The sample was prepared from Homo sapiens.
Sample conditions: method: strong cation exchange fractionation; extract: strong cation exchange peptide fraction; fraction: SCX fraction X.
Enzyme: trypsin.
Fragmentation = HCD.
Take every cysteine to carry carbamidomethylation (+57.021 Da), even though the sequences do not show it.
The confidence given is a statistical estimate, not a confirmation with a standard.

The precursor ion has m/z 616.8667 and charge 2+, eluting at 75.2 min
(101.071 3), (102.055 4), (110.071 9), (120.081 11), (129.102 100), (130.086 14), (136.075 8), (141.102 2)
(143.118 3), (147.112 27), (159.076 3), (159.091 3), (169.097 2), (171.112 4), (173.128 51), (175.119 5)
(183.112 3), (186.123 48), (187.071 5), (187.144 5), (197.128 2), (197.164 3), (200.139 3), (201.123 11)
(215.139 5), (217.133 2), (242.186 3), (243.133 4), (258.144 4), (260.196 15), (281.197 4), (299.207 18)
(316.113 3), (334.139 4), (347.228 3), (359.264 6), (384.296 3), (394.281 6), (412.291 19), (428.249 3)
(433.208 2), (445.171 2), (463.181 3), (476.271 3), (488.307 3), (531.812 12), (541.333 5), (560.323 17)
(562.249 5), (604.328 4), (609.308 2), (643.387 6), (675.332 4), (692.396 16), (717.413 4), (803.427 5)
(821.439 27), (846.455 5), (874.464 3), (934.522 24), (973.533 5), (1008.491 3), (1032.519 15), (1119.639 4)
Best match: IGKIEGFEVLK (0.99)
Chemical formula: C58H97N13O16; Precursor mass error: +1.0 ppm; Bonds covered: 9 of 10; Organism: Homo sapiens; Residues the ladder does not order: G6-F7
Ions assigned:
y_1-H2O: 129.102
int(GK): 186.123
y_1: 147.112
y_7: 821.439
y_8: 934.522
b_4: 412.291
b_3: 299.207
y_10++: 560.323
y_6: 692.396
y_2: 260.196
y_1-NH3: 130.086
y_9++: 531.812
immonium F: 120.081
y_3: 359.264
b_4-H2O: 394.281
int(IE-CO): 215.139
b_5: 541.333
y_7-H2O: 803.427
int(EG): 187.071
b_9: 973.533
b_2: 171.112
y_10: 1119.639
int(IE): 243.133
int(EGF): 334.139
immonium E: 102.055
b_3-H2O: 281.197
y_2-H2O: 242.186
int(EGFE): 463.181
b_8: 874.464
a_2: 143.118
int(GKIE): 428.249
int(EG-CO): 159.076
a_4: 384.296
y_4: 488.307
int(GFEV): 433.208